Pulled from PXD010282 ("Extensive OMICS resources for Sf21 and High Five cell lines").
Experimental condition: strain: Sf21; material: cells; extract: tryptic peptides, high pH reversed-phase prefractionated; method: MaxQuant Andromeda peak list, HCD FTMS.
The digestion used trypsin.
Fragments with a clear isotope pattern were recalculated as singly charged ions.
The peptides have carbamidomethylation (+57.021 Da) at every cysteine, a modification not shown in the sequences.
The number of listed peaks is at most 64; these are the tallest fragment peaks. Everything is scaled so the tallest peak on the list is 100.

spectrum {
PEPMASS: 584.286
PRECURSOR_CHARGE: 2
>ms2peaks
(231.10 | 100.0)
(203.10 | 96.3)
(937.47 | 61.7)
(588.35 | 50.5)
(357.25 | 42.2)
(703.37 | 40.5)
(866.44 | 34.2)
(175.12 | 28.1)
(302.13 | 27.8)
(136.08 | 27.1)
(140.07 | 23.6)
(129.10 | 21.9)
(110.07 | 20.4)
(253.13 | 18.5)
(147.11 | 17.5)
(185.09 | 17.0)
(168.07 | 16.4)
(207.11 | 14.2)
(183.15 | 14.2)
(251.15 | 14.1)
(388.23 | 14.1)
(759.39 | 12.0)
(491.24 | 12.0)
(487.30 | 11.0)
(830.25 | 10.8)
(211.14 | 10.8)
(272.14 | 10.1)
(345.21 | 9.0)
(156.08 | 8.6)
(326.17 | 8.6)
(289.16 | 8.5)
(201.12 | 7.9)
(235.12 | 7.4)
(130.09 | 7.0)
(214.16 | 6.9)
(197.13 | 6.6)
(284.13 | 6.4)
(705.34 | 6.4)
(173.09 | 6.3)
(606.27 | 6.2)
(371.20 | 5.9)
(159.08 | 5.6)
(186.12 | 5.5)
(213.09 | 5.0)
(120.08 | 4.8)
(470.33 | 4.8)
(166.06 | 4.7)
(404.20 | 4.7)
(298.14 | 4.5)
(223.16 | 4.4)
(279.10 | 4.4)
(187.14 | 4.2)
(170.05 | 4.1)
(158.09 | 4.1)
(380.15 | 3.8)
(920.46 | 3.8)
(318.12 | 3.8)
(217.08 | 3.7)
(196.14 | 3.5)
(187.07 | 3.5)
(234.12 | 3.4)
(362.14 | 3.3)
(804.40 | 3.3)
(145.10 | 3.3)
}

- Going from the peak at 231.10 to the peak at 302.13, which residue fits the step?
  The interval measures 71.03 and matches alanine (A), residue mass 71.04.

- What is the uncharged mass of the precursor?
  A neutral mass of 1166.557 Da follows from (m/z − 1.00728) × 2.

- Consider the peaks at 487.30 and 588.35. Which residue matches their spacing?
  Delta = 101.05; match: threonine (T) (residue mass 101.05).

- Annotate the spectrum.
  - y1, 175.12
- y2, 289.16
- y3, 388.23
- y4, 487.30
- y5, 588.35
- y6, 703.37
- y7, 866.44
- y8, 937.47
- b2, 231.10
- b3, 302.13
- y1-17, 158.09
- y2-17, 272.14
- y3-17, 371.20
- b2-18, 213.09
- b3-18, 284.13
- a2, 203.10
- int. TV, 201.12
- int. DT, 217.08
- int. YD, 279.10
- int. YDT-18, 362.14
- int. YDT, 380.15
- imm. Y, 136.08

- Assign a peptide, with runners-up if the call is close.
  TEAYDTVVNR
How sure: 99%

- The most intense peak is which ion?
  At m/z 231.10: b2, corresponding to the first 2 residues (TE), charge 1+.

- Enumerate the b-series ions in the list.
  b2 and b3.